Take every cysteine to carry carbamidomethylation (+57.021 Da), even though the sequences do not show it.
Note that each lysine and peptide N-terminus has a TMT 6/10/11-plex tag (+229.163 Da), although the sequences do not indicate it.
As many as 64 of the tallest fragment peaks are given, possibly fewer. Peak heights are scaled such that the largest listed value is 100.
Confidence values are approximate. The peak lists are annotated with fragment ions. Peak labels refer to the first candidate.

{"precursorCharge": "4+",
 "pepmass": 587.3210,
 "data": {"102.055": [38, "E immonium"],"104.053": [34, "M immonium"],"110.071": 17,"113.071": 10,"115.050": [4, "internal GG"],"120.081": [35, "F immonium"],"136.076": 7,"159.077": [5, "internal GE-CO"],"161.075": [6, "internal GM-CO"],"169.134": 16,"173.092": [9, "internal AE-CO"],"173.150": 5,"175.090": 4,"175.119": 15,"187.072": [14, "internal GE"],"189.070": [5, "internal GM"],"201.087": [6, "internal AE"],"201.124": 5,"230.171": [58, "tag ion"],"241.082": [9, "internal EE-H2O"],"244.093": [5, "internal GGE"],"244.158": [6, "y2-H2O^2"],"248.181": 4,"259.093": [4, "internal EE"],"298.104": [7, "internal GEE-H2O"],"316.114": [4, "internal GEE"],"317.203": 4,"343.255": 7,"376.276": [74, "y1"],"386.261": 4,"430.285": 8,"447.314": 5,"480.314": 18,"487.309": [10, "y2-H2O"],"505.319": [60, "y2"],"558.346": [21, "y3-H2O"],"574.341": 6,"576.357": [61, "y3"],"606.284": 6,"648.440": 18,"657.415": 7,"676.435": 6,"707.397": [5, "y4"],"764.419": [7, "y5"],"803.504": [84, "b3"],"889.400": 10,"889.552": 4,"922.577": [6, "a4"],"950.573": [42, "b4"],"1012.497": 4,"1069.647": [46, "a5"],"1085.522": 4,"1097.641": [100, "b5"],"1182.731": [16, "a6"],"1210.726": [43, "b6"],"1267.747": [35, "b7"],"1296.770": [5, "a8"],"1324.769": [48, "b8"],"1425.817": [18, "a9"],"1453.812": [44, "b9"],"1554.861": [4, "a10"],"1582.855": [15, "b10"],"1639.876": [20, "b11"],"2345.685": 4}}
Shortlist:
1. KTDFFIGGEEGMAEK	99%
PTMs: only the fixed ones
Calculated monoisotopic mass: 2345.2546 Da
Intensity explained: 84%
Cleavages seen: 12 of 14
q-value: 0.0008
Protein: Nuclear migration protein nudC (NUDC, Q9Y266)
Location: 39-53
Precursor neutral mass: 2345.255 Da

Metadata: The sample material stems from Homo sapiens. Experimental condition: strain: iPSC line with NKX2-1 GFP and SFTPC tdTomato reporters; material: iPSC-derived alveolar epithelial type 2 cells; genotype: doxycycline-inducible KRAS G12D in AAVS1; extract: whole proteome; tmt mix: doxycycline vs vehicle. Proteins were proteolysed with trypsin. Spectrometer: Q Exactive HF-X. Fragments with a clear isotope pattern were recalculated as singly charged ions.